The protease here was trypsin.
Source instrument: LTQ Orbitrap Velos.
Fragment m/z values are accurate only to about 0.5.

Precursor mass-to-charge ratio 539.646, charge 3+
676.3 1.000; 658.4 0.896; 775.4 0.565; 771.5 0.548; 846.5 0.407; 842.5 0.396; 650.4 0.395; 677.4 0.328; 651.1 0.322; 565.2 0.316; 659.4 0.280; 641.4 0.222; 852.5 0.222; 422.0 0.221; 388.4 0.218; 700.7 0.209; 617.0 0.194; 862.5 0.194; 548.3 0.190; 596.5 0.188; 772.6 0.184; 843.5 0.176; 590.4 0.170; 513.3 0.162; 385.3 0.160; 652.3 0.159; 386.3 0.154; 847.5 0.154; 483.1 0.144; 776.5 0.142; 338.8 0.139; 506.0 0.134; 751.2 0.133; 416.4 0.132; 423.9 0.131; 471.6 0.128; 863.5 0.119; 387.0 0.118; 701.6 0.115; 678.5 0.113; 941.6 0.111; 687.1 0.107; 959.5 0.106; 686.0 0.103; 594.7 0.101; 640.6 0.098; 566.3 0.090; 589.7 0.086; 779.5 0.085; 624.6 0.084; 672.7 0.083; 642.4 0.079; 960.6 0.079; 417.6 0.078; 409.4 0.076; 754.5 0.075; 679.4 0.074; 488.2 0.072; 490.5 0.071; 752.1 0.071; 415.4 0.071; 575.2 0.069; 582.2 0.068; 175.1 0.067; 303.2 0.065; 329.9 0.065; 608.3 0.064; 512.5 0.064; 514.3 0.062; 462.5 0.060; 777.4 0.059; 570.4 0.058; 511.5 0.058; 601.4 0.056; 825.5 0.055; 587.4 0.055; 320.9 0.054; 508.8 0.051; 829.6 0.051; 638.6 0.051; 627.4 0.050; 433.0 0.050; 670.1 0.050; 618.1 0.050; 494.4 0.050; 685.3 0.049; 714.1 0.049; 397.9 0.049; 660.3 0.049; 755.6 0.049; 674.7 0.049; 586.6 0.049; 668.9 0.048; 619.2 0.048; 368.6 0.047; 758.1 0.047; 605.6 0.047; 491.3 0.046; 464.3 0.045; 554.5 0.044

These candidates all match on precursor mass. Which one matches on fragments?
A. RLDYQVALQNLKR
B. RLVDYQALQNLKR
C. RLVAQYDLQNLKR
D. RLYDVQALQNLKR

The answer is A.

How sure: secure, 99%
Peak annotations: {"175.1": "y1", "303.2": "y2", "416.4": "y3", "771.5": "y6", "842.5": "y7", "422.0": "y7(2+)", "941.6": "y8", "617.0": "y10(2+)", "385.3": "b3", "548.3": "b4", "676.3": "b5", "338.8": "b5(2+)", "775.4": "b6", "388.4": "b6(2+)", "846.5": "b7", "423.9": "b7(2+)", "959.5": "b8", "601.4": "b10(2+)", "513.3": "y4-NH3", "641.4": "y5-NH3", "471.6": "y8(2+) or b8-H2O(2+)", "658.4": "y5 or b11(2+)", "514.3": "y4-NH3+i", "642.4": "y5-NH3+i", "677.4": "b5+i", "772.6": "y6+i", "776.5": "b6+i", "843.5": "y7+i", "847.5": "b7+i", "960.6": "b8+i"}